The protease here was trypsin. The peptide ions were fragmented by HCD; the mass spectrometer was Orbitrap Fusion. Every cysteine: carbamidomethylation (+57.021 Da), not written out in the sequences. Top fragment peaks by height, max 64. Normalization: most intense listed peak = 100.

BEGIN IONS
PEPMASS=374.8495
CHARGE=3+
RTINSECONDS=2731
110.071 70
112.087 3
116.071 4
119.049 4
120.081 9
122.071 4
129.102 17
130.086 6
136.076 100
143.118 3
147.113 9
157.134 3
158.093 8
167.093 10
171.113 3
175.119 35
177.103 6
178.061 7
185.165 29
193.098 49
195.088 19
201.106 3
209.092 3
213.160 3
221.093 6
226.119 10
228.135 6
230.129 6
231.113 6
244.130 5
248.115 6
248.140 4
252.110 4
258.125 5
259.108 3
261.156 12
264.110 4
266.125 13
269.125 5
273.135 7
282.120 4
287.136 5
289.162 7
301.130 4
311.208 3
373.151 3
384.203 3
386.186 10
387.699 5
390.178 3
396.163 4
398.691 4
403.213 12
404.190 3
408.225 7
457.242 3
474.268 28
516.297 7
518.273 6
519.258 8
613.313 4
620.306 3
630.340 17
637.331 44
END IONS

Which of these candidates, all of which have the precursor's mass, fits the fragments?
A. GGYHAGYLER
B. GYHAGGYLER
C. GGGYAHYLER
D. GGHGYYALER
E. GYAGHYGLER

E, that is, GYAGHYGLER. Matched b and y ions per candidate: 2 for A, 3 for B, 1 for C, 2 for D and 5 for E.

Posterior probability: 0.99
Assigned peaks:
- Imm-H, 110.071
- Imm-R-NH3, 112.087
- Imm-Y, 136.076
- int GL-CO, 143.118
- y_1-NH3, 158.093
- int GH-CO, 167.093
- int GL, 171.113
- y_1, 175.119
- a_2, 193.098
- int GH, 195.088
- b_2, 221.093
- int AGH, 266.125
- int HY-CO, 273.135
- y_2-NH3, 287.136
- int HY, 301.130
- y_6++, 387.699
- y_4-NH3, 457.242
- y_4, 474.268
- y_5-NH3, 620.306
- y_5, 637.331